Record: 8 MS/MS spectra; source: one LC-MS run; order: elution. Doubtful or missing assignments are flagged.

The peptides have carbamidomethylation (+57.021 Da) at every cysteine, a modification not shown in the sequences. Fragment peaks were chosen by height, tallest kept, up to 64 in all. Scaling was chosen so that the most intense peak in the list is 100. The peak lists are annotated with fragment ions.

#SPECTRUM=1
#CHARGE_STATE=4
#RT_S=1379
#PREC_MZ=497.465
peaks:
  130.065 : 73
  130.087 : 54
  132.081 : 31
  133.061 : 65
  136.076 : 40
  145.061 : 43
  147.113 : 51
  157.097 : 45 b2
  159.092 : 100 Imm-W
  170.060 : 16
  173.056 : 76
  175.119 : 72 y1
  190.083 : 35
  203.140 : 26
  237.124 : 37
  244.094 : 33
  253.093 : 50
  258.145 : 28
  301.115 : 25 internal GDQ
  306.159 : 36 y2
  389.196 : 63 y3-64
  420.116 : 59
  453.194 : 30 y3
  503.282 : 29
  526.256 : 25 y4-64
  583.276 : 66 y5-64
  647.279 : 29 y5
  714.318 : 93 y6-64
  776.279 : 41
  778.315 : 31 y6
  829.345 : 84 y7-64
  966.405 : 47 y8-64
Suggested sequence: VGDQWDKQHDMGHM(ox)MR (65%) / VGDQWDKQHDMGHMM(ox)R (20%)
Too few site-determining ions to place the modification firmly.

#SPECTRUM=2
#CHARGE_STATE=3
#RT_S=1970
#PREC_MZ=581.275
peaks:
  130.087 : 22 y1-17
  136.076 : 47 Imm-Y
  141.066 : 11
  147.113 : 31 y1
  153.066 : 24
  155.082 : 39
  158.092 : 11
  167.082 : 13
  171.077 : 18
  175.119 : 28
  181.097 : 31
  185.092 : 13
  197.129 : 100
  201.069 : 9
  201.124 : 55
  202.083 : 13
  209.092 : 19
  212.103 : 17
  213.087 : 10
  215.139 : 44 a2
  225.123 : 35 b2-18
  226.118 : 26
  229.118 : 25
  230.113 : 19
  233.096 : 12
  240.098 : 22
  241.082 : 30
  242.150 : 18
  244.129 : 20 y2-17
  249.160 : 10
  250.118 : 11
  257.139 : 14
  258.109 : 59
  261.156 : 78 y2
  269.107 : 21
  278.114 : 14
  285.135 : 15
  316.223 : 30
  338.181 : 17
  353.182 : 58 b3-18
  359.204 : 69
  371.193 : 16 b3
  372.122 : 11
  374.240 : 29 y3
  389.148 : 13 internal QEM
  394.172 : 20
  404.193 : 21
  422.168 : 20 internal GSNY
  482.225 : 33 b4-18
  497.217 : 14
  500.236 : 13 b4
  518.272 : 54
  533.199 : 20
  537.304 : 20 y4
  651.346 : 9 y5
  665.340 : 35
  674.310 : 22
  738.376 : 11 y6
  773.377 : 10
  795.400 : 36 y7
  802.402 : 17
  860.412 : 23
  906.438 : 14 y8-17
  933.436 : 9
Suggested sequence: ELQEMSTQGSNYINK (95%)

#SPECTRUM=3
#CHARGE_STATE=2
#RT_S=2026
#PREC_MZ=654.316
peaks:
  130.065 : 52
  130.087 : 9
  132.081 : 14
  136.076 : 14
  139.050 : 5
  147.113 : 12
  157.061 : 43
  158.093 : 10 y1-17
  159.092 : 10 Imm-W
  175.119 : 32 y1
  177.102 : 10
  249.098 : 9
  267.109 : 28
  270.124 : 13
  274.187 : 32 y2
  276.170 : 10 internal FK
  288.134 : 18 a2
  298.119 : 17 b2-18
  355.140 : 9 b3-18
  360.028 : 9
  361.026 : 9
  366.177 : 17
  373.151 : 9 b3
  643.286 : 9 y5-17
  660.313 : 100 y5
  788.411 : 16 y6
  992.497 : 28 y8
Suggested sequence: EWGFKPCEVR (99%)

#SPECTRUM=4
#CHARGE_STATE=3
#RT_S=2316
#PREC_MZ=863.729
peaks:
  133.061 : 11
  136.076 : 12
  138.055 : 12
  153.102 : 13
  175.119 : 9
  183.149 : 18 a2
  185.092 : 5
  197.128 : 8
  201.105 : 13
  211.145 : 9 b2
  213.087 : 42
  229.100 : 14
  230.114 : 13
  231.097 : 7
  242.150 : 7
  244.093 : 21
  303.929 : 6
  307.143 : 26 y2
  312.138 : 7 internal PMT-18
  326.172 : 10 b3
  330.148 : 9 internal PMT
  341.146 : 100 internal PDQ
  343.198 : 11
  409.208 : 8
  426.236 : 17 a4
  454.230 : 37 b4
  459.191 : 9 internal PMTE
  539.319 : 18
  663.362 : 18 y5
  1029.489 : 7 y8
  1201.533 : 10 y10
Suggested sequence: LPDQLPMTEFSEGDNHDRTVCK (90%)

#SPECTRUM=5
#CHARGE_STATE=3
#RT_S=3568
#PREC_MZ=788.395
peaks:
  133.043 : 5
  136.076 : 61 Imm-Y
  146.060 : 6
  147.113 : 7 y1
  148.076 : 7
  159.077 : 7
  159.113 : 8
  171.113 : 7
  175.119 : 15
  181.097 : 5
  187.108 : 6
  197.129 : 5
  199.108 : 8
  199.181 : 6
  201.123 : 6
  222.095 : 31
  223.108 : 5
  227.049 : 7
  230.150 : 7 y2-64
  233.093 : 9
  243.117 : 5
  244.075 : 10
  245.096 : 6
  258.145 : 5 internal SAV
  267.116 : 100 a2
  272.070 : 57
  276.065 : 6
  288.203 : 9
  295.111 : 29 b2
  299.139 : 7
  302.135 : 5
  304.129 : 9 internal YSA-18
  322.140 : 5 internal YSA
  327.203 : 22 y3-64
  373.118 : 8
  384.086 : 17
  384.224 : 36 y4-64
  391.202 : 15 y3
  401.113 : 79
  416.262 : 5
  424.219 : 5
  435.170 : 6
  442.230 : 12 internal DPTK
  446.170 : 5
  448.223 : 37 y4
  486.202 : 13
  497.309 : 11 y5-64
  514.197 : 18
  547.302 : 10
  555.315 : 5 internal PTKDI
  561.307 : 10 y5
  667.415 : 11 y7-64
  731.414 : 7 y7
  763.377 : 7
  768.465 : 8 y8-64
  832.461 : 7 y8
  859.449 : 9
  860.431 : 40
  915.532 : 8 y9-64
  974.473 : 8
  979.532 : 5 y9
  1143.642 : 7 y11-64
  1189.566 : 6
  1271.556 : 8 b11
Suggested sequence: MYYSAVDPTKDIFTGLIGPM(ox)K (90%)

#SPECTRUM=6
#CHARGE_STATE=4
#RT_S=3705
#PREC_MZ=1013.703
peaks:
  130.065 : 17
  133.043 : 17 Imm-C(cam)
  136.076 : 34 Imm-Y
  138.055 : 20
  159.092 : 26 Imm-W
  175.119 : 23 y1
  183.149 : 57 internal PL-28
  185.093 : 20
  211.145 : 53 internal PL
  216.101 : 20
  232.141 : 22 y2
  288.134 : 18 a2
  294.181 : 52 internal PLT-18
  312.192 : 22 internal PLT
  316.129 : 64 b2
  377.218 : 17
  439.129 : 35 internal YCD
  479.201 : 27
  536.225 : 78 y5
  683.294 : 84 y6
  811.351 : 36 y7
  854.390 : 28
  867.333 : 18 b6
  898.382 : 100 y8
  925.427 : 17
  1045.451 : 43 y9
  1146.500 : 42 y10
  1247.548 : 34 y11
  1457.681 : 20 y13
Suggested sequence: WEYCDISACSALDVAGPKEDPTEPLTTFSQFGSCGR (90%)

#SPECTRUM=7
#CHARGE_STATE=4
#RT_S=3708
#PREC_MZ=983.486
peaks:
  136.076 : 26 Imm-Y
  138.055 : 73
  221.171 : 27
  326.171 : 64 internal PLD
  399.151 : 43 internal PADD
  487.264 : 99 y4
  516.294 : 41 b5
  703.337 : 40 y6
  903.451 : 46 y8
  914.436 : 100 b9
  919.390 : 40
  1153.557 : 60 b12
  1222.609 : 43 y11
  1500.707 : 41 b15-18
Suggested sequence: HPPLAPADDPAAFSMLAPLDPLGHNYGVYTVTDQSPR (60%) / none of these (40%)

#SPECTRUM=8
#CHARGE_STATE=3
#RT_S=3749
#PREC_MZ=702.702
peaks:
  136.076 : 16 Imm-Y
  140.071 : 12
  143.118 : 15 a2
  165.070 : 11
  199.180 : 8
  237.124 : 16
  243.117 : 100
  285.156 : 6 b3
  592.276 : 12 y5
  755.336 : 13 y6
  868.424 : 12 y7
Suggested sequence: VANAESLNAVGVLIYMDQAK (60%) / none of these (40%)

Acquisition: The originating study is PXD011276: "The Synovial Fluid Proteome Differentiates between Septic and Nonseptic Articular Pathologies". The sample was sourced from Equus caballus. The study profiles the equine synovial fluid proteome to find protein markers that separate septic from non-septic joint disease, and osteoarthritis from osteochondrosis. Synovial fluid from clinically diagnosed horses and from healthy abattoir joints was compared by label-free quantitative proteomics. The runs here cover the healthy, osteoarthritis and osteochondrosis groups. Synovial fluid treated with hyaluronidase, low-abundance proteins enriched with ProteoMiner beads, on-bead trypsin digestion with RapiGest; nano-LC C18 2 h gradient, Q Exactive HF positive DDA top12 HCD; Progenesis QI label-free quantification. Recorded for this sample: material: synovial fluid; health: osteochondrosis; extract: ProteoMiner low-abundance protein enrichment, on-bead tryptic digest. Proteolytic enzyme: trypsin.